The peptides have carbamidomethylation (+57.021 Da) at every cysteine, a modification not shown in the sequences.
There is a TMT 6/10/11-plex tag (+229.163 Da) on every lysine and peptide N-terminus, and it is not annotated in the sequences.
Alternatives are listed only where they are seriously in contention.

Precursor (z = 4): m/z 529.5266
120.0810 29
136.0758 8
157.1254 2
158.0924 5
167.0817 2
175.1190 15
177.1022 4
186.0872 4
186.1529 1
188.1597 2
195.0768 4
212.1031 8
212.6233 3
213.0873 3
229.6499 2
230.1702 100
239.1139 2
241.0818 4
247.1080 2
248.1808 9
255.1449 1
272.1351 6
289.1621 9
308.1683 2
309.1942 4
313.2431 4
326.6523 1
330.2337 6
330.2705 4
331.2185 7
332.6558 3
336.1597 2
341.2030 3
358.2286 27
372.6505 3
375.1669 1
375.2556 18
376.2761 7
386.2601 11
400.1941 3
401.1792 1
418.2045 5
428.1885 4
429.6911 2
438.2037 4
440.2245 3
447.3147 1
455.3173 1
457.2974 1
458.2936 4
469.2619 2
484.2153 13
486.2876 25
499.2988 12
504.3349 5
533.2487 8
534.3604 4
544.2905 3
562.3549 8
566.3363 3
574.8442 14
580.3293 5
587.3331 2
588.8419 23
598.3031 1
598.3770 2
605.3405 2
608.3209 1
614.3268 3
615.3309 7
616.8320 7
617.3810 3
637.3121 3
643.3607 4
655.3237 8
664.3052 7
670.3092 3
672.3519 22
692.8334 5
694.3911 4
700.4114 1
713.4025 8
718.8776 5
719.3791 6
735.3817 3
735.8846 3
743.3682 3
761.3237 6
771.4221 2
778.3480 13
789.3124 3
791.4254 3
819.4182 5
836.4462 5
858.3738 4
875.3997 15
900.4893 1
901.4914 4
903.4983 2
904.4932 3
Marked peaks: 175.12 (y1 +R), 289.16 (y2 +N), 418.20 (y3 +E), 358.23 (b1 +Q), 486.29 (b2 +Q), 615.33 (b3 +E), 672.35 (b4 +G), 819.42 (b5 +F), 588.84 (b6^2+ +K), 694.39 (b8^2+ +PN), 158.09 (y1-NH3), 272.14 (y2-NH3), 400.19 (y3-H2O), 401.18 (y3-NH3), 664.31 (y5-CH4SO), 778.35 (y6-CH4SO), 875.40 (y7-CH4SO), 469.26 (b2-NH3), 598.30 (b3-NH3), 655.32 (b4-NH3), 580.33 (b6-NH3^2+), 330.23 (a1), 458.29 (a2), 587.33 (a3), 791.43 (a5), 375.17 (internal PNY), 562.35 (internal GFK), 120.08 (F immonium), 136.08 (Y immonium), 230.17 (intact tag)
Candidate sequences:
1. QQEGFKPNYM[+15.9949]ENR [90%]
Modifications: oxidation on M10; Calculated monoisotopic mass: 2114.0621 Da; Mass error: +7.2 ppm; Intensity explained: 55%; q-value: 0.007; Source protein: Paraspeckle component 1 (PSPC1, Q8WXF1); Protein positions: 375-387; Organism: Homo sapiens
Further peaks fit a co-eluting peptide: TPLGDTTHTCPR, charge 3, m/z 528.94; its peaks: 533.25 (y4), 598.38 (b4), 670.31 (y5), 713.40 (b5)

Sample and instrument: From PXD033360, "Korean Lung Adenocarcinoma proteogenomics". The analysed material came from Homo sapiens. Recorded for this sample: material: lung tissue; clinical group: never-smoker lung adenocarcinoma without EGFR or ALK alteration; extract: tryptic peptides, high-pH reversed-phase fraction, global proteome; fraction: 19. Cleaved with trypsin. Note that the data were acquired on Q Exactive with HCD fragmentation.